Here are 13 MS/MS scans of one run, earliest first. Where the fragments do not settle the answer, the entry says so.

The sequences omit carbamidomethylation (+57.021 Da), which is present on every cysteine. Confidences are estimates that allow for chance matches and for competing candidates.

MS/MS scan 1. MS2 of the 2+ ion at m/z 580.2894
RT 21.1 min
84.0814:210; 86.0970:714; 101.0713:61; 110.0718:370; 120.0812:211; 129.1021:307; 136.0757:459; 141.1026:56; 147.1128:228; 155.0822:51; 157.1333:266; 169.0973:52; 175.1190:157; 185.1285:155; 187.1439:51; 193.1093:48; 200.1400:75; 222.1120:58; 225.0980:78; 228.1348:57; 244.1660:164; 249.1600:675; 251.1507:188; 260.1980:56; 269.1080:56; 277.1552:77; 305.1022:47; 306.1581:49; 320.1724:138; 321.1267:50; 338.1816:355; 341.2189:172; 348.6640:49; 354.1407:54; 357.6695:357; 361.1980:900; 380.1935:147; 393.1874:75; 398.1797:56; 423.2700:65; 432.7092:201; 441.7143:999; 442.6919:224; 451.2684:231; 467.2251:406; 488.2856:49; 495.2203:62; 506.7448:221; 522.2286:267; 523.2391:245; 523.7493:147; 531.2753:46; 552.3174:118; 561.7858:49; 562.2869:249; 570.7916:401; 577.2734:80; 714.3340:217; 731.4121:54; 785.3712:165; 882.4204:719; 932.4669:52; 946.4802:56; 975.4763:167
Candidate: IYPAHTDWR as its M+1 isotope [confident]
Labelled peaks:
86.0970,imm. L/I
110.0718,imm. H
136.0757,imm. Y
141.1026,int PA-CO
169.0973,int PA
175.1190,y1
249.1600,a2
277.1552,b2
306.1581,int PAH
348.6640,y5-H2O²⁺
354.1407,int HTD
357.6695,y5²⁺
361.1980,y2
393.1874,y6²⁺
432.7092,y7-H2O²⁺
441.7143,y7²⁺
522.2286,int PAHTD
577.2734,y4
714.3340,y5
785.3712,y6
882.4204,y7

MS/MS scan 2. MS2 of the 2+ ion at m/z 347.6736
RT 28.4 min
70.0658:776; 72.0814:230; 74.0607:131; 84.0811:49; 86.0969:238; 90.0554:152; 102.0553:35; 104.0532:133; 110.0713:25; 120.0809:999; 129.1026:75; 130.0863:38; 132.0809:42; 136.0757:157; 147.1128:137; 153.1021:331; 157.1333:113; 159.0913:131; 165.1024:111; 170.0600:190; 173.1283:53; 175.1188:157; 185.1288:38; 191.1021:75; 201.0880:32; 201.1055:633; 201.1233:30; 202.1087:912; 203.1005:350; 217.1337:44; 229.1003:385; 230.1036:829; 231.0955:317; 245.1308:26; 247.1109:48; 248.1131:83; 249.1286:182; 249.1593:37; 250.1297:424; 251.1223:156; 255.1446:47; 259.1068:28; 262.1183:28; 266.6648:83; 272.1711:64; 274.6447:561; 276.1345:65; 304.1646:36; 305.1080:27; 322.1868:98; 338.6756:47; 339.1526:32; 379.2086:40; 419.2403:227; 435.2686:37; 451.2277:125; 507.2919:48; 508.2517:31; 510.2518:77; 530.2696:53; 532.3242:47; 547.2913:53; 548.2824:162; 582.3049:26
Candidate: no reliable match

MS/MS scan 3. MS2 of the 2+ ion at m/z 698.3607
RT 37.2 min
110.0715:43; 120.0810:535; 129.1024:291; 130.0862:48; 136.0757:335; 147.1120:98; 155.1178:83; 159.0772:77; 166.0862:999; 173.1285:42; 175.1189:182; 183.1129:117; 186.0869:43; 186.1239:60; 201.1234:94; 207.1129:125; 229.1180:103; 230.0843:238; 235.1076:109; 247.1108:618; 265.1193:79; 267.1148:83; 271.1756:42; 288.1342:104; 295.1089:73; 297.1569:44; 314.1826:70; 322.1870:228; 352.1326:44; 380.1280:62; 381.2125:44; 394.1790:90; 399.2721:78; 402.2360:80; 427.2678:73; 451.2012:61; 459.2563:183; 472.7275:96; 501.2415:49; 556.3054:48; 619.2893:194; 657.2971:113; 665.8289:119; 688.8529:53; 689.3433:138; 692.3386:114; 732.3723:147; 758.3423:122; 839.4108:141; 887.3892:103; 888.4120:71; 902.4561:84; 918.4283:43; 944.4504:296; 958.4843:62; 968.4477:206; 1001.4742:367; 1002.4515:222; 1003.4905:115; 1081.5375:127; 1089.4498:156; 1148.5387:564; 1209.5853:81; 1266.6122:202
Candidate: KGGAIEFGESMLR as its M+1 isotope [confident]
Labelled peaks:
120.0810,imm. F
175.1189,y1
186.0869,int GGA
186.1239,b2
271.1756,y2-NH3
297.1569,b4-NH3
314.1826,b4
399.2721,a5
427.2678,b5
556.3054,b6
688.8529,precursor-H2O²⁺
689.3433,precursor-NH3²⁺
692.3386,y6
839.4108,y7
968.4477,y8
1081.5375,y9
1209.5853,y11
1266.6122,y12

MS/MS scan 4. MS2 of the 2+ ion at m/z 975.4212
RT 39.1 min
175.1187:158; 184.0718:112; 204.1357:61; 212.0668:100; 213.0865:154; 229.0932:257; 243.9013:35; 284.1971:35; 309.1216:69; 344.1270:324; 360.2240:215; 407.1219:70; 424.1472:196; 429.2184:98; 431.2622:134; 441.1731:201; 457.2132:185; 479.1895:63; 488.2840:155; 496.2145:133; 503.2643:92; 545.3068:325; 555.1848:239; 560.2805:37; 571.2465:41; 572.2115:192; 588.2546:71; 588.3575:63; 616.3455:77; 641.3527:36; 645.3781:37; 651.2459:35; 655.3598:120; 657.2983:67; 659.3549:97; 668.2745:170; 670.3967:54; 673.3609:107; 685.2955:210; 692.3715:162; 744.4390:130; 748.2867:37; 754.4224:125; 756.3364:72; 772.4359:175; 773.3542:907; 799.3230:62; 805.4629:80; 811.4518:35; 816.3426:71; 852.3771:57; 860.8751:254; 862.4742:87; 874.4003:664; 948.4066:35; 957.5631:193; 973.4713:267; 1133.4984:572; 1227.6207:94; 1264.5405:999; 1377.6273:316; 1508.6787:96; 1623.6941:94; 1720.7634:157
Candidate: NNPDMIMCVTPNNSADR as its M+1 isotope [confident]
Labelled peaks:
175.1187,y1
212.0668,b2-NH3
213.0865,int PD
229.0932,b2
309.1216,b3-NH3
344.1270,int PDM
424.1472,b4-NH3
441.1731,b4
457.2132,int PDMI
555.1848,b5-NH3
572.2115,b5
588.2546,int PDMIM
657.2983,a6
668.2745,b6-NH3
685.2955,b6
748.2867,int PDMIMC
756.3364,y7-NH3
773.3542,y7
816.3426,b7
860.8751,y15²⁺
874.4003,y8
973.4713,y9
1133.4984,y10
1264.5405,y11
1377.6273,y12
1508.6787,y13
1623.6941,y14
1720.7634,y15

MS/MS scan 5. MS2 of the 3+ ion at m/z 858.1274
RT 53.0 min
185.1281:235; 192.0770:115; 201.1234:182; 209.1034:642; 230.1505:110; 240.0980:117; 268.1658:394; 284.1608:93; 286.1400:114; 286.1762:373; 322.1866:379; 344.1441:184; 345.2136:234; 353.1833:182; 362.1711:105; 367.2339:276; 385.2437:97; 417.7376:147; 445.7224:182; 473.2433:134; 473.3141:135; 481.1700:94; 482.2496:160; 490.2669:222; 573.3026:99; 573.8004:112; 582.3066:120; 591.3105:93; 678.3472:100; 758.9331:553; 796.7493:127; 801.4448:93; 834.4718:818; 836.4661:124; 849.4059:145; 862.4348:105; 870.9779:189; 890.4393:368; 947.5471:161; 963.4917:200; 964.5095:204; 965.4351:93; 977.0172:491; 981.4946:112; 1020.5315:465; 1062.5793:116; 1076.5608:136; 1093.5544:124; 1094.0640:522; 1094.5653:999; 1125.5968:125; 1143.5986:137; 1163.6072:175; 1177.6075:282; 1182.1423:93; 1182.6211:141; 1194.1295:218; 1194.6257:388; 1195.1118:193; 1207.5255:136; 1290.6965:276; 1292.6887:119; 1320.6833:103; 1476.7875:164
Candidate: AHILNETTTISVLDDIPYTKPTK as its M+2 isotope [confident]
Labelled peaks:
201.1234,int IS
209.1034,b2
230.1505,y2-H2O
322.1866,b3
344.1441,int LDD
345.2136,y3
362.1711,int PYT
417.7376,y7²⁺
473.3141,y4
482.2496,b9-H2O²⁺
490.2669,int PYTK
582.3066,b11-H2O²⁺
591.3105,b11²⁺
678.3472,b6
834.4718,y7
862.4348,b8-H2O
947.5471,y8
963.4917,b9-H2O
981.4946,b9
1062.5793,y9
1076.5608,b10-H2O
1094.5653,b10
1163.6072,b11-H2O
1177.6075,y10
1290.6965,y11
1476.7875,y13

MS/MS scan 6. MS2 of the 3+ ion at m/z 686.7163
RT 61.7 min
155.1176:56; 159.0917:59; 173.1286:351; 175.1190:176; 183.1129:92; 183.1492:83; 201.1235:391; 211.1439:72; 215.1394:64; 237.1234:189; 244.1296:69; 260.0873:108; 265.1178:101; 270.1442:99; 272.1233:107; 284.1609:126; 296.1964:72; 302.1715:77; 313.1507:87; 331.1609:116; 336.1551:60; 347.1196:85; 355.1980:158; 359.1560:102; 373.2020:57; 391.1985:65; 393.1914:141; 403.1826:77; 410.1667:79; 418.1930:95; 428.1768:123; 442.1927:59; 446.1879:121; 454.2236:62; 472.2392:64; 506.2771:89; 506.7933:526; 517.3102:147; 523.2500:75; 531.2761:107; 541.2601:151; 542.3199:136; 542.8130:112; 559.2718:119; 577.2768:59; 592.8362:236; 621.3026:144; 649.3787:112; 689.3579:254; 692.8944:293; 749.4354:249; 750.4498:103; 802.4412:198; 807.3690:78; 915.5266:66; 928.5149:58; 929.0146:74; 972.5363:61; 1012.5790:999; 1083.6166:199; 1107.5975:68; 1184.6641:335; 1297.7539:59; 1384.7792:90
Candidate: LSSDGVLSITAPIIGDKVDR as its M+2 isotope [confident]
Labelled peaks:
173.1286,a2
175.1190,y1
183.1129,b2-H2O
183.1492,int PI-CO
201.1235,b2
211.1439,int PI
215.1394,int IT
244.1296,int DK
260.0873,int SDG
270.1442,b3-H2O
272.1233,int DGV
284.1609,int SIT-H2O
302.1715,int SIT
347.1196,int SSDG
359.1560,int SDGV
403.1826,b4
442.1927,b5-H2O
506.7933,y9²⁺
517.3102,y4
531.2761,a6
541.2601,b6-H2O
559.2718,b6
592.8362,y11²⁺
649.3787,y12²⁺
689.3579,y6
692.8944,y13²⁺
749.4354,y14²⁺
802.4412,y7
915.5266,y8
928.5149,y18²⁺
929.0146,y18²⁺ M+1
1012.5790,y9
1083.6166,y10
1184.6641,y11
1297.7539,y12
1384.7792,y13

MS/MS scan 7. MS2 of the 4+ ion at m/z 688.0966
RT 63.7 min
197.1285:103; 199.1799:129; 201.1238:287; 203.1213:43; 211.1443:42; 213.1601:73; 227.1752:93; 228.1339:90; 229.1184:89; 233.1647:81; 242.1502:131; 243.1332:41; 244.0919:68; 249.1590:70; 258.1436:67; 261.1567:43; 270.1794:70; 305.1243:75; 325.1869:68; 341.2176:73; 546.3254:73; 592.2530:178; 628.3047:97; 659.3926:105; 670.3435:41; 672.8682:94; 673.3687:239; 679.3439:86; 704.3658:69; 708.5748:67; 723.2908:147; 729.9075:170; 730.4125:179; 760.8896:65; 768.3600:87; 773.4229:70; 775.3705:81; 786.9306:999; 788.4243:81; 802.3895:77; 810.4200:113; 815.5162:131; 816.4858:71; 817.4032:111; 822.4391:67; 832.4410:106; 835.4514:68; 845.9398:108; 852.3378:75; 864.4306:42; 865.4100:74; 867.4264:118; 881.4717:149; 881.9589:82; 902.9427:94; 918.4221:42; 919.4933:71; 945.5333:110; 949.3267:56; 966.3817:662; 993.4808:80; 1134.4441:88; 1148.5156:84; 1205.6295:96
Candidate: IDWNVLKPHIEINPINEMSNDEK as its M+1 isotope [fairly confident]
Labelled peaks:
201.1238,a2
211.1443,int PI
213.1601,int VL
228.1339,int IN
229.1184,b2
243.1332,int IE
244.0919,int NE
258.1436,y2-H2O
325.1869,int INP
592.2530,y5
628.3047,b5
673.3687,b11²⁺
704.3658,int PHIEIN
723.2908,y6
729.9075,b12²⁺
730.4125,b12²⁺ M+1
786.9306,b13²⁺
835.4514,b14²⁺
852.3378,y7
966.3817,y8

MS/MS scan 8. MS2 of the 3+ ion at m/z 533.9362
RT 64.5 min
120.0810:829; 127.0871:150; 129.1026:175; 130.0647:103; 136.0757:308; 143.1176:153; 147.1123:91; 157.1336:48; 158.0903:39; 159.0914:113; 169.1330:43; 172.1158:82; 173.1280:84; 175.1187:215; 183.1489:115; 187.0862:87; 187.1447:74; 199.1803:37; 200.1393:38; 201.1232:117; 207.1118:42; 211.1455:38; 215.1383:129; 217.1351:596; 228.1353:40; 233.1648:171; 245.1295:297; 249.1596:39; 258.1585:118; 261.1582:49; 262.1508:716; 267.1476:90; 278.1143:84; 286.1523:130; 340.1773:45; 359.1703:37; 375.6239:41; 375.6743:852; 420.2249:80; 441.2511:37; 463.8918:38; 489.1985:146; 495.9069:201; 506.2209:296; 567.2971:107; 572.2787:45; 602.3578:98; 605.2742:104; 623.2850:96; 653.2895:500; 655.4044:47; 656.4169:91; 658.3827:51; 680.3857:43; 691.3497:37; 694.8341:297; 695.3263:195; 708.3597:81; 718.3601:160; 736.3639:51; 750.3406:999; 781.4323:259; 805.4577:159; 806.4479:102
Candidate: MILTYGGIPFEDSR as its M+1 isotope [confident]
Labelled peaks:
120.0810,imm. F
136.0757,imm. Y
158.0903,y1-NH3
175.1187,y1
183.1489,int IP-CO
187.1447,int LT-CO
211.1455,int IP
215.1383,int LT
217.1351,a2
228.1353,int GGI
245.1295,b2
262.1508,y2
278.1143,int YGG
359.1703,y3-H2O
375.6743,y6²⁺
441.2511,b4-H2O
489.1985,y4-NH3
506.2209,y4
653.2895,y5
718.3601,b7-H2O
736.3639,b7
750.3406,y6

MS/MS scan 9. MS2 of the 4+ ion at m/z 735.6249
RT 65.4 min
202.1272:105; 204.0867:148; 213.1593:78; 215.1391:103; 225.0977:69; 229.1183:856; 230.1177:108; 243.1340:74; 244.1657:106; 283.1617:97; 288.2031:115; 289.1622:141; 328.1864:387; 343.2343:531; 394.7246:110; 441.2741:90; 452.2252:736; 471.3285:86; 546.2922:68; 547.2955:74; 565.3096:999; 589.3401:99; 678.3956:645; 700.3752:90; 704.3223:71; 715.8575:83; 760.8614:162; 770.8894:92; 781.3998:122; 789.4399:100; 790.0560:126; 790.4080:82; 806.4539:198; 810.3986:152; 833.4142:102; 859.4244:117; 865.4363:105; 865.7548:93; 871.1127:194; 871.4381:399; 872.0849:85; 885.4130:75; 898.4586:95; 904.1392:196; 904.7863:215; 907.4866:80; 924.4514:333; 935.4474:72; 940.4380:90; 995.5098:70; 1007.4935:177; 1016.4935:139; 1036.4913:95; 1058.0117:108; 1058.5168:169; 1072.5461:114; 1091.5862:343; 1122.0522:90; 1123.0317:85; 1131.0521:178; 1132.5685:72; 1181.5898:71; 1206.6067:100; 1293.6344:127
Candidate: DLVLMSHLQETIQHSDPSTQILYNR as its M+1 isotope [confident]
Labelled peaks:
213.1593,int LV
215.1391,int TI
225.0977,int SH
229.1183,b2
283.1617,y4²⁺
289.1622,y2
328.1864,b3
441.2741,b4
452.2252,y3
546.2922,y9²⁺
547.2955,y4-H2O
565.3096,y4
678.3956,y5
715.8575,y12²⁺
770.8894,y13-H2O²⁺
789.4399,y6-NH3
806.4539,y6
833.4142,y21³⁺
871.1127,y22³⁺
904.1392,y23³⁺
907.4866,y7
924.4514,b16²⁺
1007.4935,b18-H2O²⁺
1016.4935,b18²⁺
1058.0117,b19-H2O²⁺
1058.5168,b19-NH3²⁺
1091.5862,y9
1122.0522,b20-H2O²⁺
1131.0521,b20²⁺
1206.6067,y10
1293.6344,y11

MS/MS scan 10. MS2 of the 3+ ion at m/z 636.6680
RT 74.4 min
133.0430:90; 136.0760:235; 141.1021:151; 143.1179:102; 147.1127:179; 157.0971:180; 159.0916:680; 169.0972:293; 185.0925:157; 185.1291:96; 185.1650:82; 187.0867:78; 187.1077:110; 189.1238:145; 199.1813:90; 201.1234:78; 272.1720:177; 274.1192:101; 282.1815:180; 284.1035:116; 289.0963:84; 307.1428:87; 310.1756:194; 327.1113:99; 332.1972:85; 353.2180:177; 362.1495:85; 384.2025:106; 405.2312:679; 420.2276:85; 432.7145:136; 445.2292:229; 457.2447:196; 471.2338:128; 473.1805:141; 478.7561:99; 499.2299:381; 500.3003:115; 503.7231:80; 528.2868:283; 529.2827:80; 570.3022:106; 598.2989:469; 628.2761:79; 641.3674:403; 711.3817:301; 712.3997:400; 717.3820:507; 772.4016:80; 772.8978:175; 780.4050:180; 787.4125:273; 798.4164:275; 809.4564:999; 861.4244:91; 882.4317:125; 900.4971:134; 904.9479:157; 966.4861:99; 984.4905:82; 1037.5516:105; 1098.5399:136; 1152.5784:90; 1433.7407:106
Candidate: VDFHVLSWNPAIAFYK as its M+1 isotope [confident]
Labelled peaks:
136.0760,imm. Y
141.1021,int PA-CO
147.1127,y1
159.0916,imm. W
169.0972,int PA
185.1291,int AI
187.1077,a2
201.1234,int LS
274.1192,int SW
282.1815,int PAI
310.1756,y2
332.1972,int IAF
353.2180,int PAIA
384.2025,int FHV
405.2312,y7²⁺
457.2447,y3
471.2338,a4
499.2299,b4
528.2868,y4
570.3022,a5
598.2989,b5
641.3674,y5
711.3817,b6
712.3997,y6
780.4050,b7-H2O
798.4164,b7
809.4564,y7
966.4861,b8-H2O
984.4905,b8
1098.5399,b9

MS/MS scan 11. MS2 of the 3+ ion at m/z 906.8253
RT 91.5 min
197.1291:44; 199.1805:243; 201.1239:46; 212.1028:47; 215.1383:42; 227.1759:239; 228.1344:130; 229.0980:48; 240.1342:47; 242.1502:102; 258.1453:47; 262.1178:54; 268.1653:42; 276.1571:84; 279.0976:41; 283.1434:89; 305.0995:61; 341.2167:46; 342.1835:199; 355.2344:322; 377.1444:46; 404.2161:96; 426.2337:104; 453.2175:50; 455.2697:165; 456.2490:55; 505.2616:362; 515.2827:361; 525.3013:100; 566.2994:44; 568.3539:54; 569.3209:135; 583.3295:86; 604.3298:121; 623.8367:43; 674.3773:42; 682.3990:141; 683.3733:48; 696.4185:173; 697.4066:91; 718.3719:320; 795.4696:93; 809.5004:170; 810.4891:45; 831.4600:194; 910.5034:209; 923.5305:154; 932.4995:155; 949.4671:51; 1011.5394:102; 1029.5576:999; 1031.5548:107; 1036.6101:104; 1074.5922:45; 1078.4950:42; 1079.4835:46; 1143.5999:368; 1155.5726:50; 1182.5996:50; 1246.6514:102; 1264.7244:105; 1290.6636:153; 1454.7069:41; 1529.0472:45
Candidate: ILQPMLLGGLLDYFNPTLNVTQEK as its M+1 isotope [confident]
Labelled peaks:
197.1291,int TL-H2O
199.1805,a2
201.1239,int VT
212.1028,int NP
215.1383,int TL
227.1759,b2
228.1344,int LN
242.1502,int LQ
258.1453,y2-H2O
262.1178,int FN
276.1571,y2
279.0976,int DY
341.2167,int LLGG
342.1835,int PML
355.2344,b3
404.2161,y3
426.2337,int NPTL
455.2697,int PMLL
505.2616,y4
515.2827,y9²⁺
525.3013,int PTLNV
566.2994,b5-NH3
583.3295,b5
604.3298,y5
696.4185,b6
718.3719,y6
809.5004,b7
831.4600,y7
923.5305,b9
932.4995,y8
1011.5394,y18²⁺
1029.5576,y9
1036.6101,b10
1143.5999,y10
1264.7244,b12
1290.6636,y11

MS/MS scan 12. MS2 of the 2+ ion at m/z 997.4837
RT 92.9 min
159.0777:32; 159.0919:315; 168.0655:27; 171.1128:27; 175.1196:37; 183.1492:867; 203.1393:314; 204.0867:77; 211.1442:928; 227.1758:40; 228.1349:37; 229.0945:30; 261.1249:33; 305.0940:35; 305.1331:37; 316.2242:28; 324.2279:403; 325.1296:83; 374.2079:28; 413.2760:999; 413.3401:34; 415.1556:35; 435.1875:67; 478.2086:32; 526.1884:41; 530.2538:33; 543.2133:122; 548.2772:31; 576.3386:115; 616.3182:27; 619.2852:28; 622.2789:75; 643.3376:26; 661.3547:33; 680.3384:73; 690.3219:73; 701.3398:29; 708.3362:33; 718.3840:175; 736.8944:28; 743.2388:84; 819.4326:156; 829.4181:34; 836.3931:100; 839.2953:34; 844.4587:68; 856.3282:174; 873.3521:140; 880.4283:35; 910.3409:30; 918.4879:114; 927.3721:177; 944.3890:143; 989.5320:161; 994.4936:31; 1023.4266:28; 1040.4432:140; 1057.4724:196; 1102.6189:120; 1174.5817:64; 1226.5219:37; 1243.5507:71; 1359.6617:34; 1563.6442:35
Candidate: DANNQCGIALWSSYPILA as its M+1 isotope [confident]
Labelled peaks:
159.0777,a2
159.0919,imm. W
171.1128,int GI
183.1492,int PI-CO
203.1393,y2
211.1442,int PI
227.1758,int IL
229.0945,int NN
261.1249,int YP
316.2242,y3
324.2279,int PIL
374.2079,int YPI
413.2760,y4
415.1556,b4
435.1875,int SSYP
526.1884,b5-NH3
543.2133,b5
576.3386,y5
743.2388,b7-NH3
856.3282,b8-NH3
873.3521,b8
944.3890,b9
1040.4432,b10-NH3
1057.4724,b10
1226.5219,b11-NH3
1243.5507,b11
1563.6442,b14-NH3

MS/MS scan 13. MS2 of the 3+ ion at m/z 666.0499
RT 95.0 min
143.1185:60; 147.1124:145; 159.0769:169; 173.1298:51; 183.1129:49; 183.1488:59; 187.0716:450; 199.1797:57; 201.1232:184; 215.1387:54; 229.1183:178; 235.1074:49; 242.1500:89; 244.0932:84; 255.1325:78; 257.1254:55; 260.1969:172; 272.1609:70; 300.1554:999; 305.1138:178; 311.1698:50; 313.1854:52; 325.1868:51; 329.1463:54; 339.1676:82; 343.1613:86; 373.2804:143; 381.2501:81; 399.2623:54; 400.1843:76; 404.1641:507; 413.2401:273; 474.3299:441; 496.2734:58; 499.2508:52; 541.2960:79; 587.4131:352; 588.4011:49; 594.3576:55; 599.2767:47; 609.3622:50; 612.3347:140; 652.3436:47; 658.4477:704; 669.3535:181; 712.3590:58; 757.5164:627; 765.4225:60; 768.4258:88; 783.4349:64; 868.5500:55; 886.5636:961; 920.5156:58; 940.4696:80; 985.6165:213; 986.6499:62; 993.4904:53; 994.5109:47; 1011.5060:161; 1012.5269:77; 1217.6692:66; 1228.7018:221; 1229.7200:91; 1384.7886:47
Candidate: DALLQAGVGDAVEVAITLLK [confident]
Labelled peaks:
147.1124,y1
159.0769,a2
187.0716,b2
201.1232,int VE-CO
215.1387,int IT
229.1183,int VE
242.1500,int LQ
244.0932,int GDA
257.1254,int QAG
260.1969,y2
272.1609,a3
300.1554,b3
313.1854,int LQA
329.1463,int GVGD
343.1613,int VGDA
373.2804,y3
399.2623,int AITL
413.2401,b4
474.3299,y4
541.2960,b5
587.4131,y5
612.3347,b6
658.4477,y6
669.3535,b7
757.5164,y7
768.4258,b8
783.4349,y16-H2O²⁺
868.5500,y8-H2O
886.5636,y8
940.4696,b10
985.6165,y9
993.4904,b11-H2O
1011.5060,b11
1228.7018,y12
1384.7886,y14

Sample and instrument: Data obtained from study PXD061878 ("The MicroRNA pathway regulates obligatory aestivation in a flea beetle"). Taxon: Psylliodes chrysocephalus. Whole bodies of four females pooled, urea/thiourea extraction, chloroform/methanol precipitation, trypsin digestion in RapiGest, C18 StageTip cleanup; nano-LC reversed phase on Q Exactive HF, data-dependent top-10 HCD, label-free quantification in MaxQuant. Digestion of the proteins employed trypsin. Fragmentation method: HCD.